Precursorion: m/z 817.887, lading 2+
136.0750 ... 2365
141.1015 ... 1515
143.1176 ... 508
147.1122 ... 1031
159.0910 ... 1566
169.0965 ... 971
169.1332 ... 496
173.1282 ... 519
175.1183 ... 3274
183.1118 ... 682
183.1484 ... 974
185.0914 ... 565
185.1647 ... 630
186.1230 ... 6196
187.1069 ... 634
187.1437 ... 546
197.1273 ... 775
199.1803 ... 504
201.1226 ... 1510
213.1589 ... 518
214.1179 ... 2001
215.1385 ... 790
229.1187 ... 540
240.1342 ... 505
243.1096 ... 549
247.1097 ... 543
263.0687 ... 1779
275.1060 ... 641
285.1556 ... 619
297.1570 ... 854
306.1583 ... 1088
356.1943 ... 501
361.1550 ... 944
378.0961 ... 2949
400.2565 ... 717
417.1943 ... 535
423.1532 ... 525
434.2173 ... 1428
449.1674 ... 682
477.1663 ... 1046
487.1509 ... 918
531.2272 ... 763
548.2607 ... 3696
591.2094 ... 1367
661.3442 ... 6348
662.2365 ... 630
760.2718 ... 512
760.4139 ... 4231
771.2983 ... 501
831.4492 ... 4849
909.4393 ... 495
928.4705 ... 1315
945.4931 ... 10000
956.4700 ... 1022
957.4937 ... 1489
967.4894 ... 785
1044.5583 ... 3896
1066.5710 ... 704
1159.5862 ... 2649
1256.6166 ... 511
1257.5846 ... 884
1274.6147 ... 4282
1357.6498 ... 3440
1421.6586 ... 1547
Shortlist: {"NVM[Oxidation]DDVNAVLNQMR": "99%"}
Matched intensity: 74%; Bond coverage: 12 of 13; Stretches of unproven order: N1-V2
Ion assignments:
136.0750 ... 2365 ?
141.1015 ... 1515 ?
143.1176 ... 508 ?
147.1122 ... 1031 ?
159.0910 ... 1566 ?
169.0965 ... 971 ?
169.1332 ... 496 ?
173.1282 ... 519 ?
175.1183 ... 3274 y1
183.1118 ... 682 ?
183.1484 ... 974 ?
185.0914 ... 565 ?
185.1647 ... 630 internal-VL-CO
186.1230 ... 6196 a2
187.1069 ... 634 ?
187.1437 ... 546 ?
197.1273 ... 775 ?
199.1803 ... 504 ?
201.1226 ... 1510 ?
213.1589 ... 518 internal-VL
214.1179 ... 2001 b2
215.1385 ... 790 ?
229.1187 ... 540 ?
240.1342 ... 505 ?
243.1096 ... 549 internal-NQ
247.1097 ... 543 internal-VM[Oxidation]
263.0687 ... 1779 internal-M[Oxidation]D
275.1060 ... 641 ?
285.1556 ... 619 internal-VNA
297.1570 ... 854 b3-CH4SO
306.1583 ... 1088 y2
356.1943 ... 501 internal-LNQ
361.1550 ... 944 b3
378.0961 ... 2949 internal-M[Oxidation]DD
400.2565 ... 717 ?
417.1943 ... 535 y3-NH3
423.1532 ... 525 ?
434.2173 ... 1428 y3
449.1674 ... 682 ?
477.1663 ... 1046 internal-VM[Oxidation]DD
487.1509 ... 918 ?
531.2272 ... 763 y4-NH3
548.2607 ... 3696 y4
591.2094 ... 1367 b5
661.3442 ... 6348 y5
662.2365 ... 630 ?
760.2718 ... 512 ?
760.4139 ... 4231 y6
771.2983 ... 501 ?
831.4492 ... 4849 y7
909.4393 ... 495 ?
928.4705 ... 1315 y8-NH3
945.4931 ... 10000 y8
956.4700 ... 1022 ?
957.4937 ... 1489 ?
967.4894 ... 785 ?
1044.5583 ... 3896 y9
1066.5710 ... 704 ?
1159.5862 ... 2649 y10
1256.6166 ... 511 y11-H2O
1257.5846 ... 884 y11-NH3
1274.6147 ... 4282 y11
1357.6498 ... 3440 y12-CH4SO
1421.6586 ... 1547 y12

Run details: Protein cleavage by trypsin. Source instrument: Orbitrap Fusion Lumos.